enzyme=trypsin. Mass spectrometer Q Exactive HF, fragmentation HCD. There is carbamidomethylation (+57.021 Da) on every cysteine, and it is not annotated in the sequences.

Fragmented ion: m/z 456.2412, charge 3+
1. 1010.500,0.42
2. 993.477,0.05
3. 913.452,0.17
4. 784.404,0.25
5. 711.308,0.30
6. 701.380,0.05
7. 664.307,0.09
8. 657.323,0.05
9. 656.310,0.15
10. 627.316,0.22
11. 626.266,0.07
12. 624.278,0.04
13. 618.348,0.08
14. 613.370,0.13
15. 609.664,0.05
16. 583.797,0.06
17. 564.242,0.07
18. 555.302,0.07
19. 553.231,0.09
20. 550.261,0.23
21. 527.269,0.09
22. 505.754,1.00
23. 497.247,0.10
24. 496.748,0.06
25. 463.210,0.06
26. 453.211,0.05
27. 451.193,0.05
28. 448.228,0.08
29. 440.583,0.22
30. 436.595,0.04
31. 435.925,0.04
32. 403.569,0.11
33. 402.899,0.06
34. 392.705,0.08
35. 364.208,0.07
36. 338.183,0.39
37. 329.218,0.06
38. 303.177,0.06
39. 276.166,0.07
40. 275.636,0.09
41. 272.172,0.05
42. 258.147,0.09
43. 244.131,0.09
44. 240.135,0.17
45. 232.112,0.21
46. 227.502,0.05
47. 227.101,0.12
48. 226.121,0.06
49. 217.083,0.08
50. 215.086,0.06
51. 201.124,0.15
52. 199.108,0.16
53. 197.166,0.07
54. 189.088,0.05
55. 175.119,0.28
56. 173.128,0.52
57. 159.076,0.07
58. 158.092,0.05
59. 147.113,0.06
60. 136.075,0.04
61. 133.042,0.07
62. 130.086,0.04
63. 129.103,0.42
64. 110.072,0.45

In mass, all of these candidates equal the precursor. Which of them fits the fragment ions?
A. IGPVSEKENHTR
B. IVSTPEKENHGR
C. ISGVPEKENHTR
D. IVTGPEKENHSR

The answer is C. Compare the matched b and y ions: 8 for A, 2 for B, 13 for C and 2 for D.

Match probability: 0.99
Assignments:
110.072,immonium H
158.092,y1-NH3
173.128,a2
175.119,y1
199.108,int(PE-CO)
201.124,b2
227.101,int(PE)
240.135,b3-H2O
244.131,int(SGV)
258.147,b3
276.166,y2
392.705,y6(2+)
448.228,y7-H2O(2+)
496.748,y8-H2O(2+)
497.247,y8-NH3(2+)
505.754,y8(2+)
527.269,y4
583.797,y10(2+)
627.316,y11(2+)
656.310,y5
784.404,y6
913.452,y7
993.477,y8-NH3
1010.500,y8